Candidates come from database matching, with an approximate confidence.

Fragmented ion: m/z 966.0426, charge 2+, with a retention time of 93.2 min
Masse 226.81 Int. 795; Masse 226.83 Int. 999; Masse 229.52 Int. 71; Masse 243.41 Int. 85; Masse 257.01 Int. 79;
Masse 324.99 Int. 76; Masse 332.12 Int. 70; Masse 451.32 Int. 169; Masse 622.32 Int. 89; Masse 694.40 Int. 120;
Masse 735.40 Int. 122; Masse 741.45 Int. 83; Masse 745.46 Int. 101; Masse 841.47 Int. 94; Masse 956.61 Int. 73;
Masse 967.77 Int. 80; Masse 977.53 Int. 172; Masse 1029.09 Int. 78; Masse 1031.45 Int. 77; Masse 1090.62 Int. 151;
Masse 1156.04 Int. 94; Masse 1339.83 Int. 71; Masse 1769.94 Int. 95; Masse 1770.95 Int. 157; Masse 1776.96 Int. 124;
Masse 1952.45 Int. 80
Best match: (tmtpro)-MGELLEIFGADK(tmtpro) - 0.99
Calculated mass: 1930.0731 Da; Intensity explained: 22%; Bond coverage: 6 of 11; Protein match: Tetratricopeptide repeat protein (Bd3409, Q6MHX5); Location: 512-523; Organism: Bdellovibrio bacteriovorus; Precursor neutral mass: 1930.071 Da; Order taken from the database: M1-E3, L5-E6, G9-D11
Marked peaks: 451.32 (y1); 622.32 (b3); 694.40 (y4); 735.40 (b4); 841.47 (y5); 977.53 (b6); 1090.62 (b7)

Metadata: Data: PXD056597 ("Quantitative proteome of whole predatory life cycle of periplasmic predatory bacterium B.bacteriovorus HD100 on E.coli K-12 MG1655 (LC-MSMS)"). The sample comes from Bdellovibrio bacteriovorus HD100. Recorded for this sample: strain: HD100 and K-12 MG1655; material: cell pellet; genotype: wild type; medium: Ca/HEPES buffer. Digestion protease: trypsin. Instrument for these spectra: Orbitrap Fusion Lumos.